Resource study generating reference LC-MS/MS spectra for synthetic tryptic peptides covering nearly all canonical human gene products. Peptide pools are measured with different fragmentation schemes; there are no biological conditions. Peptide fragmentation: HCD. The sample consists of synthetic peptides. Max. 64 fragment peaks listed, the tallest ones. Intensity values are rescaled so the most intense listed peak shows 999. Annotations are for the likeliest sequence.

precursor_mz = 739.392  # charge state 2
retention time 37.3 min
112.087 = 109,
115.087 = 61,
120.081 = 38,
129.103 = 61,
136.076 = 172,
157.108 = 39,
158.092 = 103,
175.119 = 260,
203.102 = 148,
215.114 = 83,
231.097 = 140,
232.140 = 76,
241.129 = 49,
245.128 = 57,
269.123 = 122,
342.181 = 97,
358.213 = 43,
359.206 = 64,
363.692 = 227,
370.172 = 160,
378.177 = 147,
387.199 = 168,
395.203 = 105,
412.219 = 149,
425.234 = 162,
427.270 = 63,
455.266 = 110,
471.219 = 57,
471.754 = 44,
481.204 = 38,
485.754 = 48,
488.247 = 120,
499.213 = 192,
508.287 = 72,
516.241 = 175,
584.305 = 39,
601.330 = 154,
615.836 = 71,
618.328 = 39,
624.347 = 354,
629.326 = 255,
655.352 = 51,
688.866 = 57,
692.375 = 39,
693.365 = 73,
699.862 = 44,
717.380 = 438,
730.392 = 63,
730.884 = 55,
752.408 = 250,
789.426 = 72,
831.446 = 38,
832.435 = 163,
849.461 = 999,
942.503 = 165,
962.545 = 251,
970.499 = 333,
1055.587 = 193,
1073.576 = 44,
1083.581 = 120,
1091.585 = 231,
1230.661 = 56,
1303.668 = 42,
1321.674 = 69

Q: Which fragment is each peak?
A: 175.119 = y1; 232.140 = y2; 395.203 = y3; 508.287 = y4; 655.352 = y5; 752.408 = y6; 849.461 = y7; 425.234 = y7++; 962.545 = y8; 1091.585 = y9; 624.347 = y10++; 688.866 = y11++; 231.097 = b2; 387.199 = b3; 516.241 = b4; 629.326 = b5; 363.692 = b6++; 412.219 = b7++; 970.499 = b8; 485.754 = b8++; 1083.581 = b9; 1303.668 = b11; 157.108 = y1-H2O; 158.092 = y1-NH3; 215.114 = y2-NH3; 378.177 = y3-NH3; 832.435 = y7-NH3; 1073.576 = y9-H2O; 1230.661 = y10-NH3; 615.836 = y10-NH3++; 370.172 = b3-NH3; 499.213 = b4-NH3; 203.102 = a2; 359.206 = a3; 488.247 = a4; 601.330 = a5; 942.503 = a8; 1055.587 = a9; 730.392 = precursor-H2O++; 730.884 = precursor-NH3++; 245.128 = int. PF; 342.181 = int. PPF; 358.213 = int. PFI; 455.266 = int. LPPF; 618.328 = int. PPFIY; 112.087 = imm. R-NH3; 120.081 = imm. F; 136.076 = imm. Y

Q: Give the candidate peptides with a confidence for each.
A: TERELPPFIYGR
Confidence: 99%
Also possible: nothing close